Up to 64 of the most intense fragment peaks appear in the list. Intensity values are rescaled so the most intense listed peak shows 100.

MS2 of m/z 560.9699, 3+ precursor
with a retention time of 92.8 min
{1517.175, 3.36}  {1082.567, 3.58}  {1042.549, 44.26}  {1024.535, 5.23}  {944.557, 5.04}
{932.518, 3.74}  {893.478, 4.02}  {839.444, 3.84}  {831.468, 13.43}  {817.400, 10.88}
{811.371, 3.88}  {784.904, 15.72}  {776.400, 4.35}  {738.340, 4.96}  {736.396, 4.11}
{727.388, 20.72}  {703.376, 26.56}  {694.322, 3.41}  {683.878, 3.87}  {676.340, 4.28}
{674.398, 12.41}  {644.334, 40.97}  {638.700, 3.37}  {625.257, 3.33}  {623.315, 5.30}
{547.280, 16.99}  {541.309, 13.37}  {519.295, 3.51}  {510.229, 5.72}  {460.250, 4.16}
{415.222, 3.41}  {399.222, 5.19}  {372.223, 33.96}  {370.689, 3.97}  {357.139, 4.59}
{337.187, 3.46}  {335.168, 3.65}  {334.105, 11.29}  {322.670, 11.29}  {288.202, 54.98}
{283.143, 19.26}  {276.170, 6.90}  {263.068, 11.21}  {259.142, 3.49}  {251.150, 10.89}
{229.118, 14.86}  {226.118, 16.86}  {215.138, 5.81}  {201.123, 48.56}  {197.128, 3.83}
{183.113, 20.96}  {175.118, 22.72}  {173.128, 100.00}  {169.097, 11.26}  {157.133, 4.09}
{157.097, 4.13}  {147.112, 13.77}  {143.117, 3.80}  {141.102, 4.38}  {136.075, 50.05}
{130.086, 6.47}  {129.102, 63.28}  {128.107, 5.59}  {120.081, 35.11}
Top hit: TVYFKPSLTPSGDLR
Confidence: high
Other candidates: -
Modifications: none; Calculated mass: 1679.8883 Da; Mass error: -0.2 ppm; Cleavages seen: 8 of 14; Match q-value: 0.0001; Organism: Mus musculus; Observed mass: 1679.888 Da; Order not shown by the fragments: T1-V2, Y3-K5, S7-T9, G12-D13
Explained peaks:
120.08 immonium F
136.08 immonium Y
173.13 a2
175.12 y1
183.11 b2-H2O
197.13 int. LT-H2O
201.12 b2
215.14 int. LT
229.12 int. DL
276.17 int. FK
288.20 y2
322.67 y6++
357.14 int. PSGD
399.22 int. PSLT
460.25 y4
547.28 y5
644.33 y6
736.40 b6
1024.54 y10-H2O
1042.55 y10

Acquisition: The sample was prepared from Mus musculus. Peptides were generated by digestion with trypsin. MS/MS acquired on Q Exactive Plus.